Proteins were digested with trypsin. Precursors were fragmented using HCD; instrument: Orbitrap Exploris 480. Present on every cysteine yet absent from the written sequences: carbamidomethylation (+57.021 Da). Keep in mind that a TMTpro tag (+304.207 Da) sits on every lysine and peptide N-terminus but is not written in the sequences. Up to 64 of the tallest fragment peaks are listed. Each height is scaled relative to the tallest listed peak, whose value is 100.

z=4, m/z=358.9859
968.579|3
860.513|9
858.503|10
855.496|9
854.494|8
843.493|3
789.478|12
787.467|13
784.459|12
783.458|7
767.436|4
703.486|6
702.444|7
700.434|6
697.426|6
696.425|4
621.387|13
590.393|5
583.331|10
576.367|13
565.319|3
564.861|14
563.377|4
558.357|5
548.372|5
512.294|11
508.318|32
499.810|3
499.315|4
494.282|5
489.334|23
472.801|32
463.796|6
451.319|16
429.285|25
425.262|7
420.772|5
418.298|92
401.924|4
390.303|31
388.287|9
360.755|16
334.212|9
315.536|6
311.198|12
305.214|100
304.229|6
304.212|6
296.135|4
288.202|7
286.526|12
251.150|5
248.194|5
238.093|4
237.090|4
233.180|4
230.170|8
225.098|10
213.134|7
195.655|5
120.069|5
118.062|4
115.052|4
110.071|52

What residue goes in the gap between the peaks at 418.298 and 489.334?
Taking the difference yields 71.036, in agreement with alanine (A), residue mass 71.037.

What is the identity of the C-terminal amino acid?
That is lysine (K).

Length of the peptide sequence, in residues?
Its length is 7 residues.

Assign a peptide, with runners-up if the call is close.
#1 LASHLRK (prob. 99%)

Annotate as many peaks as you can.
[(305.214, "intact tag"), (418.298, "b1"), (110.071, "imm H"), (472.801, "y5^2"), (508.318, "y6^2"), (390.303, "a1"), (429.285, "y4^2"), (489.334, "b2"), (360.755, "y3^2"), (451.319, "y1"), (576.367, "b3"), (286.526, "y4^3"), (225.098, "internal SH"), (304.212, "y2^2"), (315.536, "y5^3"), (463.796, "y5-H2O^2"), (558.357, "b3-H2O"), (420.772, "y4-NH3^2"), (590.393, "y2-NH3"), (548.372, "a3"), (494.282, "internal SHLR"), (251.150, "internal HL"), (499.315, "y6-H2O^2"), (296.135, "internal ASH"), (499.810, "y6-NH3^2")]

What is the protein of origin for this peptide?
Apolipoprotein E (APOE, P02649), residues 155 to 161.

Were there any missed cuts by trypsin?
Cleavage did not occur after R6; the total is 1.

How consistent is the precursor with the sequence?
From the calculated m/z, 358.9866, an error of -1.8 ppm follows.

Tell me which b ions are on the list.
b1, b2 and b3.